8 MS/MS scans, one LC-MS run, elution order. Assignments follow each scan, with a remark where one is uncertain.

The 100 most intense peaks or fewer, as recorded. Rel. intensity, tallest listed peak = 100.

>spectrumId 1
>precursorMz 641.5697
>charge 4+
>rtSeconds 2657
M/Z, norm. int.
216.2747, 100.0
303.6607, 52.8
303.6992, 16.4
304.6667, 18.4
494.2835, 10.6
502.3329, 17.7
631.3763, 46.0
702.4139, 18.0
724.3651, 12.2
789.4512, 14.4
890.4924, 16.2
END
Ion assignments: y4 at 502.3329; y5 +E at 631.3763; y6 +A at 702.4139; y7 +S at 789.4512; y8 +T at 890.4924; b4 at 494.2835
Putative IDs:
1. RSLHNAYLKN[+0.9840]GEC[+57.0215]ETSAELLTR - 75%
2. RSLHN[+0.9840]AYLKNGEC[+57.0215]ETSAELLTR - 15%
3. anything else - 10%
Protein match: VIT family protein (IGS65_004820, A0AAX1K532)

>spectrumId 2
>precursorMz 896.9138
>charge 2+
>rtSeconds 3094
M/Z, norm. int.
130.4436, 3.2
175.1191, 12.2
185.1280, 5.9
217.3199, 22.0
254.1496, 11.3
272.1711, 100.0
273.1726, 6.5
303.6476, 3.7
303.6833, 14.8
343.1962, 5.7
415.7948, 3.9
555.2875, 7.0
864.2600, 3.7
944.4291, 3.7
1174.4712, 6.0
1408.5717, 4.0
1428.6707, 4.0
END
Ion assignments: y1 +R at 175.1191; y2 +P at 272.1711; y5 +PAN[+0.9840] at 555.2875; y8 +QC[+57.0215]T at 944.4291; y10 +DD at 1174.4712; y12 +AY at 1408.5717; b2 +LA at 185.1280; b3-H2O at 254.1496; int(ASLA) at 343.1962; y2 M+1 at 273.1726
Putative IDs:
1. LASLAYDDQC[+57.0215]TPAN[+0.9840]PR - 90%
Monoisotopic mass: 1791.8098 Da | Mass error: +1.8 ppm | Protein match: Aldehyde-alcohol dehydrogenase (adhE, A0AAX1K2M4) | Order not fixed by the main ion series: L1-A2, S3-L4, A5-Y6, Q9-T11, P12-N14

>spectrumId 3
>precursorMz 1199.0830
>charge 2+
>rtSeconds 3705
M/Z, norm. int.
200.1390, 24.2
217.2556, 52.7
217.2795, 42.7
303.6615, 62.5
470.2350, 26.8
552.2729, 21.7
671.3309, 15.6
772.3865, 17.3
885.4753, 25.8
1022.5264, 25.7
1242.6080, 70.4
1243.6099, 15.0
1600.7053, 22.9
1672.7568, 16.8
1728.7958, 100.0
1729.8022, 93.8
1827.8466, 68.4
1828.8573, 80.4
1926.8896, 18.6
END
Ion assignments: y6 at 671.3309; y7 +T at 772.3865; y8 +L at 885.4753; y9 +H at 1022.5264; y11 +GY at 1242.6080; y14 +NED at 1600.7053; y16 +GA at 1728.7958; y17 +V at 1827.8466; y18 +V at 1926.8896; b5 at 470.2350; b6-NH3 at 552.2729; a2 at 200.1390; y11 M+1 at 1243.6099; y16 M+1 at 1729.8022; y17 M+1 at 1828.8573
Putative IDs:
1. NIGNAVVGANEDGYHLTGVNPER as its M+1 isotope - 90%
Monoisotopic mass: 2395.1516 Da | Protein match: Proline--tRNA ligase (proS, Q8DSJ9) | Order not fixed by the main ion series: N1-A5, G8-A9, N10-D12, G13-Y14, G18-R23

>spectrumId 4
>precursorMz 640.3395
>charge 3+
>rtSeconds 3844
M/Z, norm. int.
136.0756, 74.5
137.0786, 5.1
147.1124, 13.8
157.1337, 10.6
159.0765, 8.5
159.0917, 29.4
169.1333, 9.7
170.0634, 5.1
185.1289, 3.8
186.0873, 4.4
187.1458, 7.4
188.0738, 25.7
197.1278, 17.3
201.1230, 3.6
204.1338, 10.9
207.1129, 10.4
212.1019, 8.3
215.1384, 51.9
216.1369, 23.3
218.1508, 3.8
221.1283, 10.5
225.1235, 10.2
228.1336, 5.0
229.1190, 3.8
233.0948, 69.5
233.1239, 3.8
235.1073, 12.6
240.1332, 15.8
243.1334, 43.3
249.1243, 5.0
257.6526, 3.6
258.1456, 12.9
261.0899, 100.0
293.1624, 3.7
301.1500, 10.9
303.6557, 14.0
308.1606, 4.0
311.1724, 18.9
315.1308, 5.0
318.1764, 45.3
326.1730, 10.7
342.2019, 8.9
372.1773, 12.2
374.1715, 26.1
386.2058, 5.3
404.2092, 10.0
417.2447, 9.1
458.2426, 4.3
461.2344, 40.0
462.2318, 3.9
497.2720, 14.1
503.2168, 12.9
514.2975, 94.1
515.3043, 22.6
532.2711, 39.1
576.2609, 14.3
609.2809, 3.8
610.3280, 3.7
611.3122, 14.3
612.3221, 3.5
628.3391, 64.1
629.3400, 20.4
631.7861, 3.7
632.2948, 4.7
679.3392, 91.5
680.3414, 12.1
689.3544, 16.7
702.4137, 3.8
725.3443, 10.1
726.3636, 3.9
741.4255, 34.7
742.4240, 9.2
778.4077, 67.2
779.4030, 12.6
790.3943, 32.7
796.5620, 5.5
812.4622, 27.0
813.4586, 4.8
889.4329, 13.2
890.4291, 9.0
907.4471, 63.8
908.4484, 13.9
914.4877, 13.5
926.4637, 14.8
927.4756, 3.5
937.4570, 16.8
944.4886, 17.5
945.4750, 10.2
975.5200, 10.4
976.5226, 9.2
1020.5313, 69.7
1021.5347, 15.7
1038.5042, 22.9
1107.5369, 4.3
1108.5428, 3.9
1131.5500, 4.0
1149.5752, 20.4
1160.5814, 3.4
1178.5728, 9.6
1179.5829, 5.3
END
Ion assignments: none made
Putative IDs: no reliable match

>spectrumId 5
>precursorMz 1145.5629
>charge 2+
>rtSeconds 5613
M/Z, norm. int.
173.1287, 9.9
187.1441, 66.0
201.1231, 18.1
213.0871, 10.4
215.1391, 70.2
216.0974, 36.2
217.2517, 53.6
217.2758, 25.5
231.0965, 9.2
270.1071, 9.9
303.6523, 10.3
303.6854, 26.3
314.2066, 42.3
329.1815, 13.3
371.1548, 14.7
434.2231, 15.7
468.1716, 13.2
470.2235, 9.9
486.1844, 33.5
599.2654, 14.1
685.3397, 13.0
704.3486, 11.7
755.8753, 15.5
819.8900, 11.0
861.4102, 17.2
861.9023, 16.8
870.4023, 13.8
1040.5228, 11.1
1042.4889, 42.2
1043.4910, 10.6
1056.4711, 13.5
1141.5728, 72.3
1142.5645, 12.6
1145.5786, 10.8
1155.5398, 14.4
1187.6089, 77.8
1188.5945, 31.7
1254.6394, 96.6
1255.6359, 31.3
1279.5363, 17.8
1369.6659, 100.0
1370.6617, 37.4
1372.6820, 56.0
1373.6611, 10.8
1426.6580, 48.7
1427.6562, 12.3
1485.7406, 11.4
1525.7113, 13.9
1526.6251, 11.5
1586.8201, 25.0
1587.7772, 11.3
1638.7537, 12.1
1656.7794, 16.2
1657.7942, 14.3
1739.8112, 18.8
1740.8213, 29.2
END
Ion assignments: y5 at 434.2231; b2 +TI at 215.1391; b3 +V at 314.2066; b9 at 1042.4889; b10 +V at 1141.5728; b11 +L at 1254.6394; b12 +D at 1369.6659; b12(2+) at 685.3397; b15 +GTE at 1656.7794; y3-H2O at 216.0974; b15-H2O at 1638.7537; b15-H2O(2+) at 819.8900; b16-H2O at 1739.8112; b16-NH3 at 1740.8213; b16-H2O(2+) at 870.4023; a2 at 187.1441; int(TV-CO) at 173.1287; int(TV) at 201.1231; int(TE-H2O) at 213.0871; int(TE) at 231.0965; int(ISGA) at 329.1815; b9 M+1 at 1043.4910; b11 M+1 at 1255.6359; b12 M+1 at 1370.6617; b15 M+1 at 1657.7942
Putative IDs:
1. TIVFNTNHDVLDGTETVISGAS - 90%
Monoisotopic mass: 2289.1125 Da | Mass error: -0.5 ppm | Protein match: Glyceraldehyde-3-phosphate dehydrogenase (gapC, Q8DVV3) | Order not fixed by the main ion series: T1-I2, F4-D9, G13-E15, T16-V17, I18-S22

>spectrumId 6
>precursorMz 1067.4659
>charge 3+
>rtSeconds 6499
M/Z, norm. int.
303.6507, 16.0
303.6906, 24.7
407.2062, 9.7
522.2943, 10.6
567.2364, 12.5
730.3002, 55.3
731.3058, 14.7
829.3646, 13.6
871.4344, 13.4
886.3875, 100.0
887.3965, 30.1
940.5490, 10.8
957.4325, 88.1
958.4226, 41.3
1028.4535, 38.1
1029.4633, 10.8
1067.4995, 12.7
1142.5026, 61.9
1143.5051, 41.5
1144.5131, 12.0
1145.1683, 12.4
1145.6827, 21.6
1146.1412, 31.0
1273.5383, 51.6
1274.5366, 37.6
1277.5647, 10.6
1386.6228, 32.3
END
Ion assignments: y3 +MTR at 407.2062; y4 +C[+57.0215] at 567.2364; y5 +Y at 730.3002; y6 +V at 829.3646; y7 +G at 886.3875; y8 +A at 957.4325; y9 +A at 1028.4535; y10 +N at 1142.5026; y11 +M at 1273.5383; y12 +L at 1386.6228; b8 at 871.4344; b12 at 1277.5647; y5 M+1 at 731.3058; y7 M+1 at 887.3965; y9 M+1 at 1029.4633; y10 M+1 at 1143.5051; y10 M+2 at 1144.5131; y11 M+1 at 1274.5366
Putative IDs:
1. MVSTHTTIGSFDFDNC[+57.0215]LMNAAGVYC[+57.0215]MTR as its M+1 isotope - 85%
2. anything else - 15%
Monoisotopic mass: 3198.3701 Da | Protein match: Dihydroorotate dehydrogenase (pyrD, A0AAX1JZC7) | Order not fixed by the main ion series: M1-I8, G9-D12, F13-C16, M26-R28

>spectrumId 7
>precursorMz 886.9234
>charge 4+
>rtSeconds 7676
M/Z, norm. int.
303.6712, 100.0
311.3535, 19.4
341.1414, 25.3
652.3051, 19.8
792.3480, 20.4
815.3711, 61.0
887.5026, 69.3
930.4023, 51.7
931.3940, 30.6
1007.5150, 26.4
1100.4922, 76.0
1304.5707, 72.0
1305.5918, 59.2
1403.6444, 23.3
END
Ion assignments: y5 at 652.3051; y6 +Y at 815.3711; y7 +D at 930.4023; y9 +GL at 1100.4922; y11 +GF at 1304.5707; y12 +V at 1403.6444; int(PNE) at 341.1414
Putative IDs:
1. VVDIDADYVC[+57.0215]YKVPNEFIVGFGLDYAENYR as its M+1 isotope - 50%
2. VVDIDADYVC[+57.0215]YKVPN[+0.9840]EFIVGFGLDYAENYR - 10%
3. anything else - 40%

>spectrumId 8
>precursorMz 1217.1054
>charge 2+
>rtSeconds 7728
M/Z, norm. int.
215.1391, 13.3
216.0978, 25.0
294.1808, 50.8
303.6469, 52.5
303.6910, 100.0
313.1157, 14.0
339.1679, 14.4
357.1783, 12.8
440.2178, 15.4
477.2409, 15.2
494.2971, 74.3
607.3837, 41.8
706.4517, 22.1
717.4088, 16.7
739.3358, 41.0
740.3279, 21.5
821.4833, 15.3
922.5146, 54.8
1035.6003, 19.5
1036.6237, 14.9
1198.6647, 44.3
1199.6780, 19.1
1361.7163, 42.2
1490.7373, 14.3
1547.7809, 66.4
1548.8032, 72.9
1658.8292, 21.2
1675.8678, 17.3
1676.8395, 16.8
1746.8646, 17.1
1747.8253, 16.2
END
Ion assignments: y2 +FK at 294.1808; y4 +SI at 494.2971; y5 +I at 607.3837; y6 +V at 706.4517; y7 +D at 821.4833; y8 +T at 922.5146; y9 +L at 1035.6003; y10 +Y at 1198.6647; y11 +Y at 1361.7163; y13 +GE at 1547.7809; y14 +Q at 1675.8678; y15 +A at 1746.8646; b3 +EIN at 357.1783; y14-NH3 at 1658.8292; b3-H2O at 339.1679; b4-H2O at 440.2178; b7-H2O at 739.3358; b7-NH3 at 740.3279; a2 at 215.1391; int(NT) at 216.0978; y10 M+1 at 1199.6780
Putative IDs:
1. EINTNNAQGEYYLTDVISIFK as its M+1 isotope - 99%
Monoisotopic mass: 2431.1907 Da | Protein match: Bifunctional protein GlmU (glmU, Q8DSX2) | Order not fixed by the main ion series: E1-N3, T4-N6, G9-E10, S18-I19, F20-K21

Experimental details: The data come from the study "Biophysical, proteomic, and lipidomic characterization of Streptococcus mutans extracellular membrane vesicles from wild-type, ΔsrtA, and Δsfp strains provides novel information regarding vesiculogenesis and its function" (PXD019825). The sample comes from Streptococcus mutans serotype C. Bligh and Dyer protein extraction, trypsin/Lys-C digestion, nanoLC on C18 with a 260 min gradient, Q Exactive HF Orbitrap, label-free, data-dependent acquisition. The sample: material: cytoplasmic membrane; medium: Terleckyj defined medium; genotype: wild type. The enzyme used for digestion was trypsin. Tandem mass spectra were obtained on Q Exactive HF.